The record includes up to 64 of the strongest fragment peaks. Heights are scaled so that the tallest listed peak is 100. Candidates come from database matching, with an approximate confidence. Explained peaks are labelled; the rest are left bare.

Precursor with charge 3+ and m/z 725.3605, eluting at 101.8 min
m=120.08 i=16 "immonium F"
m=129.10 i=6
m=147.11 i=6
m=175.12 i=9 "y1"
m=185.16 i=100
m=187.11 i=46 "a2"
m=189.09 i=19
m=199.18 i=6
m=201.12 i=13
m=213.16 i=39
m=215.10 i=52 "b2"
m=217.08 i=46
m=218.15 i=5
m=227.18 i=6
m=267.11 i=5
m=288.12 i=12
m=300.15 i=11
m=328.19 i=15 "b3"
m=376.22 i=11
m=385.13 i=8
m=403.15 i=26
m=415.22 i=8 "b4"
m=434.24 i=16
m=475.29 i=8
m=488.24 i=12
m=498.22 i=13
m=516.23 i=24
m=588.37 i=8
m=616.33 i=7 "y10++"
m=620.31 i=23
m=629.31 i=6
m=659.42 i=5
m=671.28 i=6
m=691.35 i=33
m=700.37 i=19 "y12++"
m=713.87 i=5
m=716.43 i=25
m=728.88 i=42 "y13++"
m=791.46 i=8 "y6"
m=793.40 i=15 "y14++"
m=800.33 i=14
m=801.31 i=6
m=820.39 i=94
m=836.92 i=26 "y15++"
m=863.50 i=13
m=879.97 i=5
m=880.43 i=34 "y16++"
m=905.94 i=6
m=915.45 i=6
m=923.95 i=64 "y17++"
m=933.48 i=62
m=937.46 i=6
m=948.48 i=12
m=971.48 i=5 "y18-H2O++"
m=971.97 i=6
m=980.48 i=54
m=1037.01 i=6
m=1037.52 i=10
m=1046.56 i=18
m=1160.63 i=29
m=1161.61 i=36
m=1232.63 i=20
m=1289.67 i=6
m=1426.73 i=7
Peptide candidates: {"DVLSSSEGPAPEVDLFAERR": "99%"}
Modified residues: none
Formula: C93H148N26O34
Precursor mass error: -2.5 ppm
Matched intensity: 28%
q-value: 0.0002
Order not shown by the fragments: D1-V2, P9-A10, P11-D14, L15-R19
Looks chimeric with: SEADLIEAWSTAR, 2+, precursor 724.85. Ions: 217.08 [b2], 288.12 [b3], 403.15 [b4], 434.24 [y4], 516.23 [b5], 620.31 [y5], 629.31 [b6], 691.35 [y6], 820.39 [y7], 933.48 [y8], 1046.56 [y9], 1232.63 [y11]

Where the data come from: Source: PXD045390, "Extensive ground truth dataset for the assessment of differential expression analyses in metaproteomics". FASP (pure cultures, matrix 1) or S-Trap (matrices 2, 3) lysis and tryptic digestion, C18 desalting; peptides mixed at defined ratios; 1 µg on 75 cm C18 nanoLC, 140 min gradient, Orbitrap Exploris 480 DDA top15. Proteins were digested with trypsin. Precursors were fragmented using HCD; instrument: Orbitrap Exploris 480.